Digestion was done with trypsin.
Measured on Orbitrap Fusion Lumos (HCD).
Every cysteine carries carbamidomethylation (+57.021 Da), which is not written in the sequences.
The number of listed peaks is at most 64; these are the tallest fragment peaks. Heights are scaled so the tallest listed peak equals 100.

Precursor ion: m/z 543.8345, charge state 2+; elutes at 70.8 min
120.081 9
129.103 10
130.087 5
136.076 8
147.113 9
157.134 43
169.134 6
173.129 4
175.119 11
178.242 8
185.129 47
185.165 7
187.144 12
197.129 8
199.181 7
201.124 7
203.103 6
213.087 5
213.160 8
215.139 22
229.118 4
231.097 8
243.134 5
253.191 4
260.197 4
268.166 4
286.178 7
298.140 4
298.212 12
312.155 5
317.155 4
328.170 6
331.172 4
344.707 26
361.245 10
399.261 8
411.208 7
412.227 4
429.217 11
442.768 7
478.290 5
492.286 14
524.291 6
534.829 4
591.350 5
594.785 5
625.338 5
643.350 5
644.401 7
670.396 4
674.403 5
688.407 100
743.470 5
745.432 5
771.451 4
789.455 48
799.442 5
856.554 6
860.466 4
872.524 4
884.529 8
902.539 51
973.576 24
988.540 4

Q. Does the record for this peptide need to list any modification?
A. The answer is no.

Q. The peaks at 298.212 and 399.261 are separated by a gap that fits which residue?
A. The residue matching the gap of 101.049 is threonine (T), residue mass 101.048.

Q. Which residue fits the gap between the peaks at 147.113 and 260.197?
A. Observed 113.084, residue mass 113.084, matched to leucine or isoleucine (L/I).

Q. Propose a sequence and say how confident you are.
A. LALTPVMTLK
Probability correct: 99%

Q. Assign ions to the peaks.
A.
y1: 147.11
y2: 260.20
y3: 361.25
y4: 492.29
y5: 591.35
y6: 688.41
y6 2+: 344.71
y7: 789.46
y8: 902.54
y9: 973.58
b2: 185.13
b3: 298.21
b4: 399.26
y1-H2O: 129.10
y1-NH3: 130.09
y6-H2O: 670.40
y7-H2O: 771.45
y8-H2O: 884.53
y8-H2O 2+: 442.77
y9-H2O 2+: 478.29
a2: 157.13
precursor-H2O 2+: 534.83
int(PV-CO): 169.13
int(LT-CO): 187.14
int(PV): 197.13
int(LT): 215.14
int(ALT-H2O): 268.17
int(ALT): 286.18
int(PVM): 328.17
int(TPVM): 429.22

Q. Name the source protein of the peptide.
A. Alanine racemase (Moth_2167, Q2RGI3), residues 238 to 247 (not unique: other genes encoding it, 2).